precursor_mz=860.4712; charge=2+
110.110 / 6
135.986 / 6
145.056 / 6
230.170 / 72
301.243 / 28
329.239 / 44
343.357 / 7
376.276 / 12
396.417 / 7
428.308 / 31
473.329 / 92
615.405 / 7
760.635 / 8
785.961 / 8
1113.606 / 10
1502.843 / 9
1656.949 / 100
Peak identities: 376.28 -> y1, 473.33 -> y2, 615.41 -> y4, 329.24 -> b1, 428.31 -> b2, 301.24 -> a1, 230.17 -> intact tag
First choice: [TMT6plex]-VVGM[Oxidation]EESQAAPK[TMT6plex]
Confidence in the match: 90%
Molecular formula: C68[13C]8H128N16[15N]2O24S
Calculated monoisotopic mass: 1718.9279 Da
Mass error: -0.0 ppm
Matched intensity: 63%
Cleavages seen: 5 of 11
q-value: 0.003
Protein: Protein phosphatase Slingshot homolog 3 (SSH3, Q8TE77)
Residues: 512-523
Organism: Homo sapiens
Measured neutral mass: 1718.928 Da
Residues the ladder does not order: G3-Q8

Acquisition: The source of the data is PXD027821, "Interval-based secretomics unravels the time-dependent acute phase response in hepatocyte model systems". Species sampled: Homo sapiens. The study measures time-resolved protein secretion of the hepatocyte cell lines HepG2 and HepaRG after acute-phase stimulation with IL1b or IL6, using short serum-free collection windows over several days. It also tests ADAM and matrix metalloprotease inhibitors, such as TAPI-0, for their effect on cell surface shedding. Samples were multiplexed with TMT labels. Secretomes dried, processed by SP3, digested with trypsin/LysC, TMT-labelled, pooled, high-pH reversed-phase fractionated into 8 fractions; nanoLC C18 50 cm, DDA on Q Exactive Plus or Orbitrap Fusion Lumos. Enzymatic digestion was performed using trypsin.